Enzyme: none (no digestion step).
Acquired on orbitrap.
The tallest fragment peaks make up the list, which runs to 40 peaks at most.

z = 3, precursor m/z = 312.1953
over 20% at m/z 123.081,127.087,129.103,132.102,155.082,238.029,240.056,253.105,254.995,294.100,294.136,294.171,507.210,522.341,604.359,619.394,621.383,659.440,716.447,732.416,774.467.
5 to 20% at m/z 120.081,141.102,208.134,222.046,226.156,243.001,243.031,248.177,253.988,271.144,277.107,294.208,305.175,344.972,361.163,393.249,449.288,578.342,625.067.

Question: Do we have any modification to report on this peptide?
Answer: No, nothing to report.

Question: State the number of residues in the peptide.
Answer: A total of 9 residues.

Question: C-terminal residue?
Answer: Leucine or isoleucine, i.e. L/I.

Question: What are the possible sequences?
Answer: {"KPKAPPPSL": 0.99}

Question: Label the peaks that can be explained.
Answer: 619.39 is b(6), 132.10 is y(1), 522.34 is b(5), 716.45 is b(7), 226.16 is b(2)

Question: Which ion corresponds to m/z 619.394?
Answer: The peak at m/z 619.394 is assigned to b(6), which represents the first 6 residues (KPKAPP), charge 1+.